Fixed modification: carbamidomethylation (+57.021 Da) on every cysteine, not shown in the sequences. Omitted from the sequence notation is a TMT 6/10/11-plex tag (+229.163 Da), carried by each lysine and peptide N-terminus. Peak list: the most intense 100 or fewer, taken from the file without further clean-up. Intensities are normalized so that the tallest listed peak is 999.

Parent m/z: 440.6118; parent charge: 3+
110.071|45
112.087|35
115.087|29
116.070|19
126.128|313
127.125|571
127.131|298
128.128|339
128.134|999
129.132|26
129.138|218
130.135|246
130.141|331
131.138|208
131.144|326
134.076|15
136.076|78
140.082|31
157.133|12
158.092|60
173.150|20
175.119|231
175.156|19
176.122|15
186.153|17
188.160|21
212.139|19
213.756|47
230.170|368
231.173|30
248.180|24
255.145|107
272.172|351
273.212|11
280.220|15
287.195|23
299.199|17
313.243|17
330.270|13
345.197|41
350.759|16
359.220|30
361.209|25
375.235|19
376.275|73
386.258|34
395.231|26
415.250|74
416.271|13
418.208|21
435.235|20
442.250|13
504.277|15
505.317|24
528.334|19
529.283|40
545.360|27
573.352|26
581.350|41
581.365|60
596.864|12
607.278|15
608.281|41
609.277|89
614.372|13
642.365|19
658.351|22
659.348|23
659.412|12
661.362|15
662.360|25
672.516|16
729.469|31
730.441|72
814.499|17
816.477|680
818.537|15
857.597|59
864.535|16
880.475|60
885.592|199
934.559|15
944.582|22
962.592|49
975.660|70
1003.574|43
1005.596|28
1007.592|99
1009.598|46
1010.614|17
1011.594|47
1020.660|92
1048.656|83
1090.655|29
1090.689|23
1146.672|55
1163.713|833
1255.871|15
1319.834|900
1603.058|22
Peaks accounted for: y1 = 175.119, y2 = 272.172, y3 = 435.235, b1 = 287.195, b2 = 415.250, b3 = 528.334, b4 = 885.592, b5 = 1048.656, b6 2+ = 573.352, y1-NH3 = 158.092, y2-NH3 = 255.145, y3-NH3 = 418.208, a4 = 857.597, a5 = 1020.660, R-NH3 immonium = 112.087, Y immonium = 136.076, cleaved tag = 230.170, reporter = 126.128, reporter = 127.125, reporter = 127.131, reporter = 128.128, reporter = 128.134, reporter = 129.132, reporter = 129.138, reporter = 130.135, reporter = 130.141, reporter = 131.138, reporter = 131.144, y1 iso1 = 176.122, cleaved tag iso1 = 231.173
Likeliest peptide: GQLKYPR (99%)
Monoisotopic mass: 1318.8127 Da
Cleavages seen: 6 of 6
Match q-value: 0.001
Protein: Coagulation factor XIII B chain (F13B, P05160)
Position in protein: 639-645
Measured neutral mass: 1318.814 Da

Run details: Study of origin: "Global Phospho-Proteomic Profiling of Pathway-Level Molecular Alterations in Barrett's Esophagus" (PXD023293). organism=Homo sapiens. Experimental condition: material: esophageal biopsy; multiplexed: Barrett's esophagus, paired adjacent normal and non-Barrett's control biopsies. Peptides were generated by digestion with trypsin. Instrument used: Q Exactive HF-X. Processing: isotope clusters collapsed and converted to charge 1; other peaks left as measured.